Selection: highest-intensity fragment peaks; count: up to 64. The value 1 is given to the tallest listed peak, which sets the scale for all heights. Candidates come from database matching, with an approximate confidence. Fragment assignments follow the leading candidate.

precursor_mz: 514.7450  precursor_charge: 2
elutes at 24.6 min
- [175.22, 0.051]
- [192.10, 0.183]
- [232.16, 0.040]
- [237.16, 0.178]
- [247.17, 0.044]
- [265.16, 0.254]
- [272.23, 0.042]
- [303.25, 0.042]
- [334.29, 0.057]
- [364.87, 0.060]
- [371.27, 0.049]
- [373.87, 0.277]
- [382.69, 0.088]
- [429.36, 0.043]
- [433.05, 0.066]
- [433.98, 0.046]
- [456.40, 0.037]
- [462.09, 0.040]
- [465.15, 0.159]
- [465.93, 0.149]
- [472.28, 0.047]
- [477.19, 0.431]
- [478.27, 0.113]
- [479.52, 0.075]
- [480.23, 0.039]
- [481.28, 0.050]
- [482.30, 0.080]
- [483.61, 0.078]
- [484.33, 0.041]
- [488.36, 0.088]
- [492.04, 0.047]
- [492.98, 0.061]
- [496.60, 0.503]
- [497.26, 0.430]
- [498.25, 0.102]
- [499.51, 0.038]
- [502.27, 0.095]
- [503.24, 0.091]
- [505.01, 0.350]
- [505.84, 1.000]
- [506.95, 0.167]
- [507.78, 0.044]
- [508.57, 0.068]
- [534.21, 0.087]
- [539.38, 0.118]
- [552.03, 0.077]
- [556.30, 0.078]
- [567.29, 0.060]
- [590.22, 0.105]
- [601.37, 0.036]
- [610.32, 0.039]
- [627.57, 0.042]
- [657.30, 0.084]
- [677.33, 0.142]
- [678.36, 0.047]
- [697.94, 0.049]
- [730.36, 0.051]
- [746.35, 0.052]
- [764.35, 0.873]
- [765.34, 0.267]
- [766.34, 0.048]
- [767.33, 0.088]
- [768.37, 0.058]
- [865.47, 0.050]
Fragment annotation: 505.84 parent-H2O++ | 764.35 y6+ | 477.19 y3+ | 765.34 y6+ 13C | 265.16 b2+ | 237.16 a2+ | 677.33 y5+ | 478.27 y3+ 13C | 590.22 y4+ | 382.69 y6++ | 534.21 b5-H2O+ | 746.35 y6-H2O+ | 175.22 y1+ | 865.47 y7+ | 678.36 y5+ 13C | 247.17 b2-H2O+ | 303.25 y2+
Shortlist: {"YTSSIC(pam)QR": "85%", "none of these": "15%"}
Elemental formula: C42H69N13O15S
Precursor mass error: -0.2 ppm
Share of listed intensity explained: 46%
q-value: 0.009
Observed mass: 1027.475 Da
Order not fixed by the main ion series: none

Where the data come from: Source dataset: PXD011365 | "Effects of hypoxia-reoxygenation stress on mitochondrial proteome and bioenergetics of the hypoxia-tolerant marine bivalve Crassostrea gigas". Biological source: Magallana gigas. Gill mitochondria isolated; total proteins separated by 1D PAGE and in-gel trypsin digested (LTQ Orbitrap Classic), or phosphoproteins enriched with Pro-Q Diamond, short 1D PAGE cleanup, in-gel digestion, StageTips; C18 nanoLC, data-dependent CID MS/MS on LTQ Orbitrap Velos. Conditions of this sample: material: gill mitochondria; extract: phosphoprotein-enriched mitochondrial proteins. The protein sample was treated with trypsin for digestion. Fragmentation method: CID. Fragment tolerance: 0.5 m/z.